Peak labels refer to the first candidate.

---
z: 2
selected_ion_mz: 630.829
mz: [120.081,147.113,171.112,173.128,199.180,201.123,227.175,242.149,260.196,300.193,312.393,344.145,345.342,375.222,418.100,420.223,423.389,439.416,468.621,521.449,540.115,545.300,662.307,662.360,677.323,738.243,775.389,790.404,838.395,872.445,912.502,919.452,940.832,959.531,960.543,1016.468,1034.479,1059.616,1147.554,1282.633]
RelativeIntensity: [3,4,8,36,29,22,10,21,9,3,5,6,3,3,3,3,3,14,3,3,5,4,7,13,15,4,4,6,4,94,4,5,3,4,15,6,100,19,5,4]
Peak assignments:
147.113  y1+ +K
420.223  y3+ +SW
677.323  y5+ +EQ
790.404  y6+ +I
919.452  y7+ +E
1034.479  y8+ +D
1147.554  y9+ +L
227.175  b2+ +LL
1016.468  y8-H2O+
199.180  a2+
Sequences that fit:
  LLDEIEQSWK - secure
Explained intensity: 36% | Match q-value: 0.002 | Precursor neutral mass: 1259.643 Da | Order not fixed by the main ion series: E6-Q7, S8-W9

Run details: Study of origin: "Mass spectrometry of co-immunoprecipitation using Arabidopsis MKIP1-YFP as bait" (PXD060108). The sample derives from Arabidopsis thaliana. The digest was prepared with trypsin. Data were collected on Q Exactive. Peaks come from MaxQuant's processed lists, in which most multiply charged fragments are given as 1+.